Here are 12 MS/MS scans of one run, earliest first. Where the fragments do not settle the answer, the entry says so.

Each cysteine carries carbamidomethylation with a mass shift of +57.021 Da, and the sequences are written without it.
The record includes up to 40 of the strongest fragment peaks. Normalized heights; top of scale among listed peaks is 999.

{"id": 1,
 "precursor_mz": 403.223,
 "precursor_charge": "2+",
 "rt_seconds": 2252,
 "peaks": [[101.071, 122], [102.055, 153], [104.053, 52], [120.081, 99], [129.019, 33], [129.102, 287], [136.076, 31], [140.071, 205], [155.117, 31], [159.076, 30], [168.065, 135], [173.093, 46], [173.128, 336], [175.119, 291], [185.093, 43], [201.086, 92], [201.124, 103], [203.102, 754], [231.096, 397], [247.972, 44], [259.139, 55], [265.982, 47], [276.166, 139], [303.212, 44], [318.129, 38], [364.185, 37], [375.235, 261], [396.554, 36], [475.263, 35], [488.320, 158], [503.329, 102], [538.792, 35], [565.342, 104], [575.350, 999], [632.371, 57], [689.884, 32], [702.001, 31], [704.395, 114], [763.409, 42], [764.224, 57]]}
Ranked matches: {"TESLVTR": 0.99}
Intensity explained: 67% | Cleavages seen: 6 of 6 | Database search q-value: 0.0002 | Organism: Mus musculus | Order taken from the database: none
Fragment assignments:
y1 175.119
y2 276.166
y3 375.235
y4 488.320
y5 575.350
y6 704.395
b2 231.096
b3 318.129
y2-NH3 259.139
a2 203.102
internal-SL-CO 173.128
internal-SL 201.124
E immonium 102.055

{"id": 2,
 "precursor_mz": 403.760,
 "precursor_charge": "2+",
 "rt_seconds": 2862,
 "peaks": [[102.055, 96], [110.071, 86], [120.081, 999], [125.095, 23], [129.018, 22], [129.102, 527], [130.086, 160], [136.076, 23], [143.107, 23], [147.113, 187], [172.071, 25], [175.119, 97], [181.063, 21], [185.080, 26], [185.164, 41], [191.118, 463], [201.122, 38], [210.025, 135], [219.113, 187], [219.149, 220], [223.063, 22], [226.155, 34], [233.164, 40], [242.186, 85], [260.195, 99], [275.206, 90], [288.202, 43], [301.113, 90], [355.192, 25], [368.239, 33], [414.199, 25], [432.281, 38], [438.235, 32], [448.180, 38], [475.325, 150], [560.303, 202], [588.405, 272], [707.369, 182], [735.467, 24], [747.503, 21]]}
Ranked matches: {"AFLSLKK": 0.98}
Intensity explained: 65% | Cleavages seen: 5 of 6 | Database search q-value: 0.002 | Order taken from the database: S4-L5
Fragment assignments:
y1 147.113
y2 275.206
y4 475.325
y5 588.405
y6 735.467
y6++ 368.239
b2 219.113
y1-H2O 129.102
y1-NH3 130.086
a2 191.118
internal-LS 201.122
internal-LK 242.186
F immonium 120.081

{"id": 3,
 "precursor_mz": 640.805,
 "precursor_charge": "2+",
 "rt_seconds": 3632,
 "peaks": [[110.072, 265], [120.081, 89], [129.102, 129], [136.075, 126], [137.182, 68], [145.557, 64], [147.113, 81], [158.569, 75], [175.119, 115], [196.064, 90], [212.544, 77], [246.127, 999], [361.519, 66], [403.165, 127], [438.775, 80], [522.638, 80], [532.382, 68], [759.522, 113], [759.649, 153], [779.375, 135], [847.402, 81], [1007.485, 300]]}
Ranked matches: {"CIEVLDSSTEK": 0.90}
Intensity explained: 52% | Cleavages seen: 4 of 10 | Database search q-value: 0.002 | Organism: Mus musculus | Order taken from the database: C1-I2, L5-E10
Fragment assignments:
y1 147.113
y7 779.375
y9 1007.485
b3 403.165
y1-H2O 129.102
a2 246.127

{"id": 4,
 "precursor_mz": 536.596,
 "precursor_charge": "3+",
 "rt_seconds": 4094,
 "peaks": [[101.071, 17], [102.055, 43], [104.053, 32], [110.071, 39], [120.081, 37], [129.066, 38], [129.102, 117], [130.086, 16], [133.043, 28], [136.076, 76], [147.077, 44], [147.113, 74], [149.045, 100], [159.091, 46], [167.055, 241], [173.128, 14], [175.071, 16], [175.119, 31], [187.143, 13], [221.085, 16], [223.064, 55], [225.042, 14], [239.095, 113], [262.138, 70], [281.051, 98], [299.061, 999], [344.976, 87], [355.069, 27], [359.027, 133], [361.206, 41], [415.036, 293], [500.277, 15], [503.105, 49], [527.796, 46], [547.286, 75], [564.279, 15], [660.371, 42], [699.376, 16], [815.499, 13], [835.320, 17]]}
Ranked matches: {"SSNKEECLLWVDK": 0.90}
Intensity explained: 19% | Cleavages seen: 7 of 12 | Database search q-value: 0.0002 | Organism: Mus musculus | Order taken from the database: N3-C7
Fragment assignments:
y1 147.113
y2 262.138
y3 361.206
y4 547.286
y5 660.371
b2 175.071
b7 835.320
y1-H2O 129.102
y1-NH3 130.086
a2 147.077
E immonium 102.055
C(cam) immonium 133.043
W immonium 159.091

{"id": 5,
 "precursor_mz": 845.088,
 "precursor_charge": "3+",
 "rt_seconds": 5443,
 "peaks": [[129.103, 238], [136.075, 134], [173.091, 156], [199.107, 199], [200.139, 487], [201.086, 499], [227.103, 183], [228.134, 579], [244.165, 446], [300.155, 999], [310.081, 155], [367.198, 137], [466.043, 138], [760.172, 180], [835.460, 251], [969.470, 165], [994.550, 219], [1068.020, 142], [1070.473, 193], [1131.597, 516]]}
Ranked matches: {"AEVVPTPAPQTDAM[Oxidation]DPEPLSQVPK": 0.60, "another sequence or form": 0.40}
Fragment assignments:
y2 244.165
y9 994.550
y20++ 1068.020
b2 201.086
b3 300.155
y1-H2O 129.103
a2 173.091
internal-PT 199.107
internal-QV-CO 200.139
internal-PE 227.103
internal-QV 228.134
internal-PTPA 367.198

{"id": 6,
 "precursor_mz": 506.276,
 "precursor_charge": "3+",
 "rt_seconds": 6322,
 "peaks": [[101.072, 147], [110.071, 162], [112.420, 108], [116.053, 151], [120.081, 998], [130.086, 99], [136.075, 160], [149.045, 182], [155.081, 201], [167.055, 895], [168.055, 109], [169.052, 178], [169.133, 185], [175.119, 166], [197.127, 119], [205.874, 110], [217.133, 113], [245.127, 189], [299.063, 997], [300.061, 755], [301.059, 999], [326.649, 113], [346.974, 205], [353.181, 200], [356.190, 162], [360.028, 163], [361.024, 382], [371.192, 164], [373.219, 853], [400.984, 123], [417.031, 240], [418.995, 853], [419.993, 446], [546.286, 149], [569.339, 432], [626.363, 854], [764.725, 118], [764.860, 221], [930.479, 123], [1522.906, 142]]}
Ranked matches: {"EIQYPFLGPVPTR": 0.90}
Intensity explained: 33% | Cleavages seen: 5 of 12 | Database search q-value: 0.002 | Organism: Mus musculus | Order taken from the database: E1-Q3, Y4-L7, P9-V10, P11-T12
Fragment assignments:
y1 175.119
y3 373.219
y5 569.339
y6 626.363
b3 371.192
y3-NH3 356.190
b3-H2O 353.181
b8-H2O 930.479
Q immonium 101.072
F immonium 120.081
Y immonium 136.075

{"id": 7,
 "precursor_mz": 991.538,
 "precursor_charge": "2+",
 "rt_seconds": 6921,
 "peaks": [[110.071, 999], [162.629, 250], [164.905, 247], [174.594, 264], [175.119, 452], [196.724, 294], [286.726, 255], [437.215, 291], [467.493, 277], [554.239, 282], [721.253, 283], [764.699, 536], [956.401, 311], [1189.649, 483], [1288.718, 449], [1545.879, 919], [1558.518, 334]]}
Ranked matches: {"GEIHSAVVDFEALNVIIR": 0.60, "another sequence or form": 0.40}
Fragment assignments:
y1 175.119
y10 1189.649
y11 1288.718
y14 1545.879
b4 437.215
H immonium 110.071

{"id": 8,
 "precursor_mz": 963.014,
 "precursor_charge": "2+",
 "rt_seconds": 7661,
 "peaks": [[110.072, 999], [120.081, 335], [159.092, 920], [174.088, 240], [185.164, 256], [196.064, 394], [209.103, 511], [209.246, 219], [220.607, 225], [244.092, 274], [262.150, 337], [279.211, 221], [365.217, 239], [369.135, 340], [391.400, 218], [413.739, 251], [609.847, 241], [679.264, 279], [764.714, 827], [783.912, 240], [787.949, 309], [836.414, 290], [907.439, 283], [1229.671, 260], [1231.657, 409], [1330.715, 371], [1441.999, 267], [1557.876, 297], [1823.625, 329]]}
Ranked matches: {"AHCLLVDFLHQVGLFR": 0.90}
Intensity explained: 29% | Cleavages seen: 4 of 15 | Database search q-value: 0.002 | Organism: Mus musculus | Order taken from the database: A1-H2, D7-R16
Fragment assignments:
y10 1231.657
y11 1330.715
b2 209.103
b3 369.135
H immonium 110.072
F immonium 120.081

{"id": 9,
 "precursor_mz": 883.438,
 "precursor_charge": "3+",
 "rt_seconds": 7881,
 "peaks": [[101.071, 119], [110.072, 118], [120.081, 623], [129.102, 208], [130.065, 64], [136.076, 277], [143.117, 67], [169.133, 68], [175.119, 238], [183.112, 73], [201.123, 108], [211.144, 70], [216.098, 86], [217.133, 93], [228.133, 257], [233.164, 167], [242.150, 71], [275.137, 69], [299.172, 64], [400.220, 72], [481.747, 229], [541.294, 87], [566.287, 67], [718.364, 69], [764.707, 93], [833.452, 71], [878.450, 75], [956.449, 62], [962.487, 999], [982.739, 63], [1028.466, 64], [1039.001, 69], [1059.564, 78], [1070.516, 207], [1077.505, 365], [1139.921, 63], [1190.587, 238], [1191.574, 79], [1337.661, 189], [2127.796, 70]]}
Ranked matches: {"VGAAELTADQNLQFIDPFCQIAAR": 0.90}
Intensity explained: 65% | Cleavages seen: 11 of 23 | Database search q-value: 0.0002 | Organism: Mus musculus | Order taken from the database: V1-A3, E5-L6, T7-Q10, L12-Q13, P17-F18, C19-A23
Fragment assignments:
y1 175.119
y6 718.364
y8 962.487
y8++ 481.747
y9 1077.505
y10 1190.587
y11 1337.661
b3 228.133
b4 299.172
b6 541.294
b10 956.449
b11 1070.516
a2 129.102
internal-LQ 242.150
Q immonium 101.071
F immonium 120.081

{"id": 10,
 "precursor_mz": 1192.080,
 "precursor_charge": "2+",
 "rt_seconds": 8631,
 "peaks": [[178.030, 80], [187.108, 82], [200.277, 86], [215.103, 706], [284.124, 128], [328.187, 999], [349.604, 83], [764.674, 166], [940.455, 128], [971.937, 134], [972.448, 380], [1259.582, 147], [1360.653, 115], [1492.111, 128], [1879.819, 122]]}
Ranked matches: {"DVLLPGEWDVCVTSYEM[Oxidation]LIK": 0.60, "another sequence or form": 0.40}
Fragment assignments:
y10 1259.582
y16++ 971.937
b2 215.103
b3 328.187
a2 187.108
internal-PGE 284.124

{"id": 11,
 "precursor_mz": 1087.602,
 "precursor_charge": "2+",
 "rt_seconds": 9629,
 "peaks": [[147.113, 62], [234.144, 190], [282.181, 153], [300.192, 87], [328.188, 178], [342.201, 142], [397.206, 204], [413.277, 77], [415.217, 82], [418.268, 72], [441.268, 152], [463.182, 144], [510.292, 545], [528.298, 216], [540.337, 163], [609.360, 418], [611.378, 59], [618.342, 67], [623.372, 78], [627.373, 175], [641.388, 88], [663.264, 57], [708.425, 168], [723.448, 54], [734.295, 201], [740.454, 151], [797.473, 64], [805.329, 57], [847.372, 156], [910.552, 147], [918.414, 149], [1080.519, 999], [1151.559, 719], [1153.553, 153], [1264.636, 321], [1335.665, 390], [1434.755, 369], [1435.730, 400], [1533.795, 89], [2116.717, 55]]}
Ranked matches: {"LSVLDLVVALAPYSDEAAISK": 0.99}
Intensity explained: 69% | Cleavages seen: 13 of 20 | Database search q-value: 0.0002 | Organism: Mus musculus | Order taken from the database: L1-V3, P12-D15, E16-A17, A18-I19
Fragment assignments:
y1 147.113
y2 234.144
y4 418.268
y6 618.342
y10 1080.519
y11 1151.559
y12 1264.636
y13 1335.665
y14 1434.755
y15 1533.795
b3 300.192
b4 413.277
b5 528.298
b6 641.388
b7 740.454
b9 910.552
b3-H2O 282.181
b5-H2O 510.292
b6-H2O 623.372
internal-VLD 328.188
internal-LDL 342.201
internal-SVLD 415.217
internal-VLDL 441.268
internal-PYSD 463.182
internal-PYSDEA 663.264

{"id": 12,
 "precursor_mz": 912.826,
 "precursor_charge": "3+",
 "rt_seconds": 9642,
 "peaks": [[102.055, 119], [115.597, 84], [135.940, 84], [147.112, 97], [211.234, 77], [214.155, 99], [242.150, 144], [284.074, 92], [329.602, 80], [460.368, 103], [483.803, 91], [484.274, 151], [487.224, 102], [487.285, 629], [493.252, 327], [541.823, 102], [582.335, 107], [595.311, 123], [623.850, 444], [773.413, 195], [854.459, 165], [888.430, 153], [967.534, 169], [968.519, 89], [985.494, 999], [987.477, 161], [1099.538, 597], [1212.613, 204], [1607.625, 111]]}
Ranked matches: {"QIEQLLELLTTEILNPDSQAPSGVK": 0.90}
Intensity explained: 71% | Cleavages seen: 10 of 24 | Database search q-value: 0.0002 | Organism: Mus musculus | Order taken from the database: Q1-I2, E3-E7, L9-I13, S18-A20, P21-V24
Fragment assignments:
y1 147.112
y5 487.285
y8 773.413
y9 888.430
y10 985.494
y10++ 493.252
y11 1099.538
y12 1212.613
b2 242.150
b7 854.459
b8 967.534
b5-NH3 595.311
a2 214.155
internal-IEQL 484.274
E immonium 102.055

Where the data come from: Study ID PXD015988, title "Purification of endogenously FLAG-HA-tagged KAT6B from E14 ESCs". Taxonomy: Mus musculus. Digestion of the proteins employed trypsin. Acquired on Orbitrap Fusion Lumos with HCD.